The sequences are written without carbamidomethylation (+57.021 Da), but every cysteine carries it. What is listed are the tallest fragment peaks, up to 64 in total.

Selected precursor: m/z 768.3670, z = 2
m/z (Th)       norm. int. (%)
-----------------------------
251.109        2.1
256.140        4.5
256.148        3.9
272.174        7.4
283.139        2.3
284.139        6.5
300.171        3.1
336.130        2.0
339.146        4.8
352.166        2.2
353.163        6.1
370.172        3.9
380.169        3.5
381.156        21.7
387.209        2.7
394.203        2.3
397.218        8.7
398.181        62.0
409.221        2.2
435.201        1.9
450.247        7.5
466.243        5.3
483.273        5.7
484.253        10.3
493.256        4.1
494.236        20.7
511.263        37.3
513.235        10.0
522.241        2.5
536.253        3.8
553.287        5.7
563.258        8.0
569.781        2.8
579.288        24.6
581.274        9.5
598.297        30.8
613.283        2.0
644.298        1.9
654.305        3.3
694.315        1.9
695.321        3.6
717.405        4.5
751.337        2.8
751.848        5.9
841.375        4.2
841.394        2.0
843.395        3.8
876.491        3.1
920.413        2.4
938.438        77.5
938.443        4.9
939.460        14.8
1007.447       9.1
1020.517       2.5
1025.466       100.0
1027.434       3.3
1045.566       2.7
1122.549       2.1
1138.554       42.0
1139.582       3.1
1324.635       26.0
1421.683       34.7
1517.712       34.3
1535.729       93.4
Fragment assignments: 450.247 -> y3 | 579.288 -> y4 | 694.315 -> y5 | 841.375 -> y6 | 938.438 -> y7 | 1025.466 -> y8 | 513.235 -> y8²⁺ | 1138.554 -> y9 | 569.781 -> y9²⁺ | 1324.635 -> y10 | 1421.683 -> y11 | 398.181 -> b3 | 511.263 -> b4 | 598.297 -> b5 | 920.413 -> y7-H2O | 1007.447 -> y8-H2O | 654.305 -> y10-NH3²⁺ | 380.169 -> b3-H2O | 381.156 -> b3-NH3 | 493.256 -> b4-H2O | 494.236 -> b4-NH3 | 581.274 -> b5-NH3 | 483.273 -> a4 | 1535.729 -> prec | 272.174 -> int. WL-CO | 284.139 -> int. PW | 300.171 -> int. WL | 484.253 -> int. PWLS
Rank 1: NPWLSPFDEFQR
Confidence: 0.99
Modifications: none
Chemical formula: C72H98N18O20
From protein: Electron transfer flavoprotein-ubiquinone oxidoreductase (fzeA, A0A0H3C7Z9)

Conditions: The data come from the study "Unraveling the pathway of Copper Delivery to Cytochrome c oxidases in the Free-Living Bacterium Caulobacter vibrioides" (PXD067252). The sample comes from Caulobacter vibrioides NA1000. Sample conditions: strain: NA1000; material: whole cells. Digestion protease: trypsin. Spectra were acquired on timsTOF Pro.